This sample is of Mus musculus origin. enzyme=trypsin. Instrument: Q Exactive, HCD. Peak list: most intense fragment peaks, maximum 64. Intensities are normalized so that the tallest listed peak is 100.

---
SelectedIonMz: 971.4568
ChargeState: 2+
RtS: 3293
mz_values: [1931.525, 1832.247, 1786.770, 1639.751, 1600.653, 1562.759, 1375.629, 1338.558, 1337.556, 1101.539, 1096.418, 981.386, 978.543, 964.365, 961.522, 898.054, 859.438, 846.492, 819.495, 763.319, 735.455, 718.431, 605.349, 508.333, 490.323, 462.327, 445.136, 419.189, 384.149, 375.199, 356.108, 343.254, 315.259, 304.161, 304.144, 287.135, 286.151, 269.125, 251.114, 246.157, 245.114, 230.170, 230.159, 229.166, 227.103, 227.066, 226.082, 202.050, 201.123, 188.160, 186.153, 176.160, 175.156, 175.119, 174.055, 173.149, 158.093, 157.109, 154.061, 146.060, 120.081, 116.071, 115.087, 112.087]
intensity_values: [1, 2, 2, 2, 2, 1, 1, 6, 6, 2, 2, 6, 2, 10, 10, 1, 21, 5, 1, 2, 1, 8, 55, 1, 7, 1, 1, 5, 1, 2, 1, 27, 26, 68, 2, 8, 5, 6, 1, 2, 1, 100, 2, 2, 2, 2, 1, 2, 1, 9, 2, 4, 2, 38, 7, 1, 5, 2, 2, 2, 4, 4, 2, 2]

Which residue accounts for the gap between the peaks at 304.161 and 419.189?
The step is 115.028; aspartate (D) has residue mass 115.027 and matches it.

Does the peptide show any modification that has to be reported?
Yes. The peptide carries the following: a TMT 6/10/11-plex tag on the N-terminus and dioxidation on W7.

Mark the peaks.
112.087 R-NH3 immonium, 120.081 F immonium, 157.109 y1-H2O, 158.093 y1-NH3, 175.119 y1, 230.170 intact tag, 286.151 y2-H2O, 287.135 y2-NH3, 304.161 y2, 315.259 a1, 343.254 b1, 419.189 y3, 462.327 a2, 490.323 b2, 605.349 b3, 718.431 b4, 763.319 y6, 846.492 b5, 961.522 b6, 964.365 y7-NH3, 981.386 y7, 1096.418 y8, 1337.556 y10, 1338.558 y10 isotope

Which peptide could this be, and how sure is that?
{"[TMT6plex]-IFDLQDW[Dioxidation]SQEDER": 0.90}

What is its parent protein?
Succinate--CoA ligase [ADP-forming] subunit beta, mitochondrial (Sucla2, Q9Z2I9), residues 288 to 300.

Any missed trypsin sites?
No site was missed.

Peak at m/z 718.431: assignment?
The peak at m/z 718.431 is the ion b4, which here means the first 4 residues (IFDL), charge 1+.

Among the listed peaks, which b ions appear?
b1, b2, b3, b4, b5 and b6.